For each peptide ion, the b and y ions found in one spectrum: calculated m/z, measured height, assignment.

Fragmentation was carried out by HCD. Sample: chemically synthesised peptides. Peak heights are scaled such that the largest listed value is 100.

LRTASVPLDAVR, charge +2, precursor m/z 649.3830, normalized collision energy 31
175.119   42 (y1), 270.192   14 (b2), 274.187   2 (y2), 345.224   100 (y3), 363.219   2 (b7++)
371.240   4 (b3), 442.277   2 (b4), 477.274   7 (b9++), 512.793   2 (b10++), 529.309   6 (b5)
592.841   6 (y11++), 628.378   39 (b6), 670.388   45 (y6), 769.457   8 (y7), 838.515   5 (b8)
856.489   14 (y8), 927.526   18 (y9), 953.541   100 (b9), 1024.579   20 (b10), 1028.573   50 (y10)
1123.647   18 (b11)

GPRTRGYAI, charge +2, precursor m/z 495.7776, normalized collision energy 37
132.102   100 (y1), 155.081   17 (b2), 203.139   53 (y2), 284.669   35 (b5++), 311.183   11 (b3)
313.180   16 (b6++), 366.202   3 (y3), 394.712   17 (b7++), 412.230   5 (b4), 418.741   5 (y7++)
467.267   11 (y8++), 568.331   4 (b5), 579.325   11 (y5), 680.373   66 (y6), 788.416   4 (b7)

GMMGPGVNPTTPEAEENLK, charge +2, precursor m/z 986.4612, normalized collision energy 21
147.113   3 (y1), 189.069   2 (b2), 260.197   2 (y2), 320.110   1 (b3), 374.240   4 (y3)
377.131   3 (b4), 474.184   1 (b5), 503.282   5 (y4), 531.205   6 (b6), 614.806   2 (y11++)
630.274   60 (b7), 632.325   4 (y5), 671.828   2 (y12++), 703.362   5 (y6), 744.317   46 (b8)
798.399   87 (y15++), 826.910   85 (y16++), 832.405   1 (y7), 841.370   2 (b9), 892.430   53 (y17++)
929.457   75 (y8), 942.417   6 (b10), 957.950   2 (y18++), 1030.505   12 (y9), 1043.465   33 (b11)
1131.553   5 (y10), 1228.606   100 (y11), 1269.560   2 (b13), 1340.597   2 (b14), 1342.649   90 (y12)
1441.717   5 (y13), 1498.738   2 (y14), 1595.791   6 (y15), 1598.682   1 (b16), 1652.813   3 (y16)
1825.810   3 (b18)

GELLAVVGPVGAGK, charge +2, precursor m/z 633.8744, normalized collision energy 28
147.113   10 (y1), 187.071   14 (b2), 204.134   6 (y2), 275.171   3 (y3), 300.155   68 (b3)
332.193   11 (y4), 413.239   17 (b4), 484.277   29 (b5), 528.314   28 (y6), 583.345   35 (b6)
585.336   100 (y7), 682.413   14 (b7), 684.404   94 (y8), 739.435   3 (b8), 783.472   62 (y9)
854.509   77 (y10), 967.594   17 (y11)